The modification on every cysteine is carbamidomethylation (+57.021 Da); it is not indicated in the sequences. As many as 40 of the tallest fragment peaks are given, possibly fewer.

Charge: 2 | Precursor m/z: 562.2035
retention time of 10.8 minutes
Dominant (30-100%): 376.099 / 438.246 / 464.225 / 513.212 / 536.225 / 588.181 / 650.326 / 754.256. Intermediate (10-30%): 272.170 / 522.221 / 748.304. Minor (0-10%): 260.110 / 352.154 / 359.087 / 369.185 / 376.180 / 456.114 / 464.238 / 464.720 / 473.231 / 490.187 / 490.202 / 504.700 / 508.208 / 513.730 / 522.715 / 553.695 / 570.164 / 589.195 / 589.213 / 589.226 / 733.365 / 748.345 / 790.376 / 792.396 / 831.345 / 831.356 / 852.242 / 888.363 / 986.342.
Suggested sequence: HGT(+79.97)PDPS(+79.97)PR
Certainty: 99%
Modified residues: phosphorylation on T3 and phosphorylation on S7 | Elemental formula: C40H64N14O20P2 | Theoretical neutral mass: 1122.3897 Da | Mass error: +2.5 ppm | Share of listed intensity explained: 77% | Bond coverage: 4 of 8 | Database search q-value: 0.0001 | Protein match: BUD13 homolog (BUD13, Q9BRD0) | Position in protein: 133-141 | Protein's organism: Homo sapiens | Neutral mass: 1122.392 Da | Order not fixed by the main ion series: G2-T3, P4-D5, P6-S7, P8-R9
Explained peaks:
- 272.170: y(2)
- 376.099: b(3)
- 438.246: y(4)-H3PO4
- 490.202: b(5)-H3PO4
- 513.212: p-H3PO4^2+
- 536.225: y(4)
- 553.695: p-NH3^2+
- 570.164: b(5)-H2O
- 588.181: b(5)
- 650.326: y(6)-H3PO4
- 748.304: y(6)
- 754.256: b(7)-H3PO4
- 831.345: y(7)-H3PO4
- 852.242: b(7)
- 888.363: y(8)-H3PO4
- 986.342: y(8)

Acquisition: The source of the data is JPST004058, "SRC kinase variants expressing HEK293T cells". The sample under study is from Homo sapiens. HEK293T cells expressing GFP-fused SRC kinase domain variants were compared with GFP-only control cells. Phosphopeptides were enriched and analysed by phosphoproteomics to study the effects of the variants. The sample: strain: HEK293T; material: cell lysate; extract: TiO2 phosphopeptide enrichment. Enzymatic digestion was performed using trypsin.